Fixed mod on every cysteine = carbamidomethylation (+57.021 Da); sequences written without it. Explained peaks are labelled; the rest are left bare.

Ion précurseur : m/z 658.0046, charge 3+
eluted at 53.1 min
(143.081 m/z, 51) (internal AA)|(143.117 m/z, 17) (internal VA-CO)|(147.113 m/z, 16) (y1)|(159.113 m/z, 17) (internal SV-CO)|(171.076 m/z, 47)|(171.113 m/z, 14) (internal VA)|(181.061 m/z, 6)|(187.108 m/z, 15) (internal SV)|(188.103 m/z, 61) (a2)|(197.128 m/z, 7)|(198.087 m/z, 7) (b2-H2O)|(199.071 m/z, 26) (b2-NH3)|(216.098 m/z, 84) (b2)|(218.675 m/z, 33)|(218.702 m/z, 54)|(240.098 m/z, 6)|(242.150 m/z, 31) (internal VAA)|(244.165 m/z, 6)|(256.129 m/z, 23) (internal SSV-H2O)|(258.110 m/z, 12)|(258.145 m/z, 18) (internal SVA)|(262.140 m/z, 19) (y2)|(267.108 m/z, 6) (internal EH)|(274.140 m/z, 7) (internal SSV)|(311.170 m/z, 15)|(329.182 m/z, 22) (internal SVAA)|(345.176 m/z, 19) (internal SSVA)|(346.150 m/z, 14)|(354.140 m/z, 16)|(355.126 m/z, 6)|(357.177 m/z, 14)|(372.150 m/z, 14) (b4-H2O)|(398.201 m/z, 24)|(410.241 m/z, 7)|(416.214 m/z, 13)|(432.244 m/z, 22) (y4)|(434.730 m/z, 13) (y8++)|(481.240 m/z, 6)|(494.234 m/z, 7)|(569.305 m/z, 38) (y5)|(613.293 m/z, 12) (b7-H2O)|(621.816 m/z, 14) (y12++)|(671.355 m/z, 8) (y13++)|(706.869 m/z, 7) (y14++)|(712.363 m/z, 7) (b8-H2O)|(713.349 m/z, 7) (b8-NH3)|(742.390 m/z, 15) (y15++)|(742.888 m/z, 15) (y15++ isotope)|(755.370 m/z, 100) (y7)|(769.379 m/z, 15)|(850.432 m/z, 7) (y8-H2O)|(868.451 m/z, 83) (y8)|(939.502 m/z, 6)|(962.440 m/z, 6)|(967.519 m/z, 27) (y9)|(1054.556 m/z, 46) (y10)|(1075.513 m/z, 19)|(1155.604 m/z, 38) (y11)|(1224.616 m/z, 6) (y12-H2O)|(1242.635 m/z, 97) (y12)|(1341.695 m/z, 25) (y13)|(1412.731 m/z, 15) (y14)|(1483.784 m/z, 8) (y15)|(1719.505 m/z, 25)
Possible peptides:
  NTSSVAAVSTSVLGEHGIDK: very high, 99%
Mods: none
Elemental formula: C82H138N24O32
Calculated monoisotopic mass: 1970.9909 Da
Precursor mass error: +0.5 ppm
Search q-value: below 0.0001
Neutral mass: 1970.992 Da
Stretches of unproven order: N1-T2, S3-V5, G14-E15, G17-I18

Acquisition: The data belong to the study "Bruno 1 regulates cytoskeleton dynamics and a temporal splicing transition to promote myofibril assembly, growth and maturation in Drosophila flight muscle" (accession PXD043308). The sample derives from Drosophila melanogaster. Sample details: material: flight muscle. The proteins underwent trypsin digestion. The instrument was Q Exactive HF, and the fragmentation method was HCD.